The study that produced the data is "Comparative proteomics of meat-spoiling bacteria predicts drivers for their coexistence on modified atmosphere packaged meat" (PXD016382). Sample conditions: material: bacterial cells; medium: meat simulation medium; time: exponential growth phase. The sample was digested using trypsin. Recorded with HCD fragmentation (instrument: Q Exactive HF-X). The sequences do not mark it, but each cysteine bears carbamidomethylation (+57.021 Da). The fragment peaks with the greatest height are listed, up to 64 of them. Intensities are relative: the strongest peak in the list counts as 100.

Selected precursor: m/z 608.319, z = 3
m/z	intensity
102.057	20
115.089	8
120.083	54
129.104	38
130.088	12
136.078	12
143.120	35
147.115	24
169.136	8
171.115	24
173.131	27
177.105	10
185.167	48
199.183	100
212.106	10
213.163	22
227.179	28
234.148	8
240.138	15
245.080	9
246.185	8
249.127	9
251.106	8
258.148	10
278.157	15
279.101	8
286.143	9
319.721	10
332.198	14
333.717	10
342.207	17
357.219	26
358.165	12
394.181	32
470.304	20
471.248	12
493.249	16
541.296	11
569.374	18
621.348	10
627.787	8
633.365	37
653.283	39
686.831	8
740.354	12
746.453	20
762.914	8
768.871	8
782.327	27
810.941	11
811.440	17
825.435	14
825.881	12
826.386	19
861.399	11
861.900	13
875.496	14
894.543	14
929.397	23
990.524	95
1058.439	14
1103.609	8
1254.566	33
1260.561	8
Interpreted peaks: 102.057 -> imm. E, 120.083 -> imm. F, 129.104 -> y1-H2O, 130.088 -> y1-NH3, 147.115 -> y1, 185.167 -> a2, 213.163 -> b2, 234.148 -> y2, 333.717 -> b6++, 342.207 -> b3, 357.219 -> int EKV, 394.181 -> y3, 470.304 -> b4, 493.249 -> y4, 569.374 -> b5, 627.787 -> y10++, 653.283 -> y5, 782.327 -> y6, 894.543 -> b8, 929.397 -> y7, 1058.439 -> y8, 1254.566 -> y10
Candidate sequences:
- VLEKVPVEFECVCSK | 99%
Formula: C80H131N19O25S2 | Theoretical neutral mass: 1821.9005 Da | Matched intensity: 41% | Backbone bonds with an ion: 13 of 14 | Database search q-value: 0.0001 | Taxon: Brochothrix thermosphacta | Observed mass: 1821.935 Da
Likely interfering peptide: LIDELSTINAK, charge 2, m/z 608.85; its peaks: 227.179 -> b2, 332.198 -> y3, 471.248 -> b4, 633.365 -> y6, 746.453 -> y7, 875.496 -> y8, 990.524 -> y9, 1103.609 -> y10